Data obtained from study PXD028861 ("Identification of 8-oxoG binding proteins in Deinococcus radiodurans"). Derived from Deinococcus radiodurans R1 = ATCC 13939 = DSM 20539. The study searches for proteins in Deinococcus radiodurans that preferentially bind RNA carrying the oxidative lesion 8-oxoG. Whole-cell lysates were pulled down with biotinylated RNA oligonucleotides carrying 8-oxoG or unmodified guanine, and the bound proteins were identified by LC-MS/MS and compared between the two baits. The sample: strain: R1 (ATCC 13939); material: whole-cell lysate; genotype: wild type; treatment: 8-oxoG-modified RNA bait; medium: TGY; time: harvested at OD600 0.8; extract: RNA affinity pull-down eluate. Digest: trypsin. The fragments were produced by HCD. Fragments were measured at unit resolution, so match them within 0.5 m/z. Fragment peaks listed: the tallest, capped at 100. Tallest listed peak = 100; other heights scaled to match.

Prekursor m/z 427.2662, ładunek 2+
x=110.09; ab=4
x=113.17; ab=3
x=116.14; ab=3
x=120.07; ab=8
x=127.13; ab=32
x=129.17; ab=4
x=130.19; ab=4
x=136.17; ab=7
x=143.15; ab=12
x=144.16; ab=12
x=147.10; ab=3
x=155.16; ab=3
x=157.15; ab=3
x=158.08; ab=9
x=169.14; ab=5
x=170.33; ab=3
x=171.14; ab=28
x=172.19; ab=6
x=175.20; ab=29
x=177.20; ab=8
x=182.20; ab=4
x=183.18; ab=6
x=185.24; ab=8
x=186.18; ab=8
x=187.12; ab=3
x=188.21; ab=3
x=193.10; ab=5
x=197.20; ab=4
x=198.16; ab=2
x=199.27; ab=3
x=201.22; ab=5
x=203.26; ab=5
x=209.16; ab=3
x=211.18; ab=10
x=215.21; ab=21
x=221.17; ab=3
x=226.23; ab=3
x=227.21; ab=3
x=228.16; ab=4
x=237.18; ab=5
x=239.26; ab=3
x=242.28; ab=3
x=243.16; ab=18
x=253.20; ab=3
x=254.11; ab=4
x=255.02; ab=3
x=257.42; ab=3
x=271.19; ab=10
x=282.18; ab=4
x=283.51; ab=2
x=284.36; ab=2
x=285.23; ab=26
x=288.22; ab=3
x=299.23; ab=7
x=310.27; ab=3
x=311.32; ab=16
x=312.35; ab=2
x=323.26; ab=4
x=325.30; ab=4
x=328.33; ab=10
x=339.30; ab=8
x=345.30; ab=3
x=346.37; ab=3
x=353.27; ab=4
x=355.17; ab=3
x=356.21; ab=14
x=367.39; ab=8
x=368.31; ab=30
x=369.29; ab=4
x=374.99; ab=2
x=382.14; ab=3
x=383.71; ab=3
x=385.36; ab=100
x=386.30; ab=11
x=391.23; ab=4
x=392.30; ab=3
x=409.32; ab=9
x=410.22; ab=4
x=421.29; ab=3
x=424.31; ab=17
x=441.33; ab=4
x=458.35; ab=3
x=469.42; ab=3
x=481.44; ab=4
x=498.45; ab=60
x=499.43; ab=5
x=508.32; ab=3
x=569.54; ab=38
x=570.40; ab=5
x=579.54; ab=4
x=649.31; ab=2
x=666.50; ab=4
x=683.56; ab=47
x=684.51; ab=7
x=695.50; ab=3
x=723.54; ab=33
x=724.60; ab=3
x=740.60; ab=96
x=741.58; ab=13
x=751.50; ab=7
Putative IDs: {"LGNALPLR": "near certain, 99%"}
PTMs: none | Calculated monoisotopic mass: 852.5181 Da | Share of listed intensity explained: 61% | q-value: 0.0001 | Source protein: Large ribosomal subunit protein uL2 (rplB, Q9RXJ9) | Location: 127-134 | Taxon: Deinococcus radiodurans | Stretches of unproven order: none
Peak labels: 175.20 [y1 +R], 288.22 [y2 +L], 385.36 [y3 +P], 498.45 [y4 +L], 569.54 [y5 +A], 683.56 [y6 +N], 740.60 [y7 +G], 171.14 [b2 +LG], 285.23 [b3 +N], 356.21 [b4 +A], 469.42 [b5 +L], 271.19 [y2-NH3], 367.39 [y3-H2O], 368.31 [y3-NH3], 481.44 [y4-NH3], 666.50 [y6-NH3], 723.54 [y7-NH3], 339.30 [b4-NH3], 143.15 [a2], 328.33 [a4], 369.29 [y3-NH3 iso1], 386.30 [y3 iso1], 499.43 [y4 iso1], 570.40 [y5 iso1], 684.51 [y6 iso1], 724.60 [y7-NH3 iso1], 741.58 [y7 iso1]